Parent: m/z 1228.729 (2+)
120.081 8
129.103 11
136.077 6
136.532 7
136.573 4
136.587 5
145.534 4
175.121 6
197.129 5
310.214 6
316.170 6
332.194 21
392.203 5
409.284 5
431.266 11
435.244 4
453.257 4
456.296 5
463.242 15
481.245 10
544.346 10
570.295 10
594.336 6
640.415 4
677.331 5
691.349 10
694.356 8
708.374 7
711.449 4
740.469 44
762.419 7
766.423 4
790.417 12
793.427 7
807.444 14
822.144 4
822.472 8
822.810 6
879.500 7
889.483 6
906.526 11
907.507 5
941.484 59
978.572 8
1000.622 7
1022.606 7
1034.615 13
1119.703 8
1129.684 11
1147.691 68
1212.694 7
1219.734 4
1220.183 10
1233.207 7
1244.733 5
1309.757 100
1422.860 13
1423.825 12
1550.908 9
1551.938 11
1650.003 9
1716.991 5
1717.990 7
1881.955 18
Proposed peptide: IGYFLNVVKLPPDFIPVLVGQK (99%)
Chemical formula: C121H190N26O28
Calculated monoisotopic mass: 2455.4243 Da
Share of listed intensity explained: 70%
Backbone bonds with an ion: 14 of 21
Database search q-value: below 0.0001
Protein: FG-GAP repeat protein (DVU_3190, Q725K4)
Protein positions: 304-325
Peak assignments: [(120.081, "imm. F"), (129.103, "y1-18"), (136.077, "imm. Y"), (197.129, "int. PV"), (310.214, "int. IPV"), (316.170, "b3-18"), (332.194, "y3"), (409.284, "int. PVLV"), (431.266, "y4"), (463.242, "b4-18"), (481.245, "b4"), (544.346, "y5"), (570.295, "int. PPDFI"), (594.336, "b5"), (691.349, "b6-17"), (708.374, "b6"), (740.469, "y7"), (790.417, "b7-17"), (793.427, "b14-18^2"), (807.444, "b7"), (889.483, "b8-17"), (906.526, "b8"), (907.507, "b16^2"), (1000.622, "y9"), (1034.615, "b9"), (1119.703, "a10"), (1129.684, "b10-18"), (1147.691, "b10"), (1212.694, "y11"), (1219.734, "parent-18^2"), (1220.183, "parent-17^2"), (1244.733, "b11"), (1309.757, "y12"), (1422.860, "y13"), (1550.908, "y14"), (1650.003, "y15"), (1716.991, "b15"), (1717.990, "b15 13C")]

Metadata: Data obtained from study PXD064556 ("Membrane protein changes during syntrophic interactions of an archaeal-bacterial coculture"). The study's record names Nitratidesulfovibrio vulgaris str. Hildenborough and Methanococcus maripaludis S2. The sample: material: whole cells; medium: CCMA medium, anaerobic, 37 °C; time: stationary phase. The protease used was trypsin. Acquisition: HCD on Orbitrap Exploris 480.